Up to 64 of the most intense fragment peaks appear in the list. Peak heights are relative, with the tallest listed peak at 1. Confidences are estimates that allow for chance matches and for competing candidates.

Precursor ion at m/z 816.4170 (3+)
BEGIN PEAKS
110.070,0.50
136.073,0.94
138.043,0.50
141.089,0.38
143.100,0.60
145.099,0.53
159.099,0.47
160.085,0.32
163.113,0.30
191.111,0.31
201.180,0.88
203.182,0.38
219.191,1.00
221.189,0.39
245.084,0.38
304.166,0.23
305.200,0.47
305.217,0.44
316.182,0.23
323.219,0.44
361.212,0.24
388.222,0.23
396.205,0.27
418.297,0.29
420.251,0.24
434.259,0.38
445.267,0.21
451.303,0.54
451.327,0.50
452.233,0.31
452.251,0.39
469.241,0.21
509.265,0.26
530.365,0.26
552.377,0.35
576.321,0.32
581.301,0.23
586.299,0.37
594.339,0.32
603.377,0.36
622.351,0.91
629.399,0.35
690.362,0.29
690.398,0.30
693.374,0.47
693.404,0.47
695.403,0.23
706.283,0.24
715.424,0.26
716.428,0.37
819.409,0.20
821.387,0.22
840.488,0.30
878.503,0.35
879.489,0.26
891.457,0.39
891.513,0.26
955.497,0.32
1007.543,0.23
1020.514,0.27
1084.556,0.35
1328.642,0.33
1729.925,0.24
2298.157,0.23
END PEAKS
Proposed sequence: [iTRAQ8plex]-M[Oxidation]GLAFDEQDLEYYTK[iTRAQ8plex]
Assignment confidence: very high
Modified residues: an iTRAQ 8-plex tag on the N-terminus, oxidation on M1 and an iTRAQ 8-plex tag on K15
Explained intensity: 26%
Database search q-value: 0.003
Observed mass: 2446.229 Da
Assigned peaks: 136.07 immonium Y; 622.35 b3; 451.33 y1; 693.40 b4; 305.22 intact tag; 452.25 b1; 552.38 y2; 878.50 y4; 1084.56 b7; 629.40 b4-CH4SO; 955.50 b6; 715.42 y3; 509.27 b2; 1007.54 y5

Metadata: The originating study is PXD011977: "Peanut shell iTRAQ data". Sample: Arachis hypogaea. Experimental condition: run type: fraction series; material: shell; extract: high-pH reversed-phase peptide fraction; itraq channels: mixed treatment conditions. Protein digestion was performed with trypsin. The data come from TripleTOF 5600.